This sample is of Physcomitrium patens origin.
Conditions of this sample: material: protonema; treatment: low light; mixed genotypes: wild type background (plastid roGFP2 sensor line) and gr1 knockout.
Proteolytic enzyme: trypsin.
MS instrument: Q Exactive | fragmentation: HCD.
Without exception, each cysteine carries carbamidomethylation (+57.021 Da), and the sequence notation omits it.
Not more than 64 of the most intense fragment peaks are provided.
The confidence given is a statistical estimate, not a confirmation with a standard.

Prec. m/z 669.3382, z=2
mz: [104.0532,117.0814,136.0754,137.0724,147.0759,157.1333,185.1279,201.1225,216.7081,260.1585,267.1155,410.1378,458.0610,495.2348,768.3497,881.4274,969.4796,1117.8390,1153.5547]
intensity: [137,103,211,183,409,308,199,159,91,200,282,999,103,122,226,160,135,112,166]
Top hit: ALGQSLYDANTGK - 90%
Calculated mass: 1336.6623 Da
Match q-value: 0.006
Source protein: monogalactosyldiacylglycerol synthase (LOC112295608, A9RX21)
Residues: 384-396
Taxon: Physcomitrium patens
Neutral mass: 1336.662 Da
Order not fixed by the main ion series: A1-L2, G3-S5, Y7-K13
Ion assignments: imm(Y) (136.0754), a2 (157.1333), b2 (185.1279), y7 (768.3497), y8 (881.4274), y11 (1153.5547)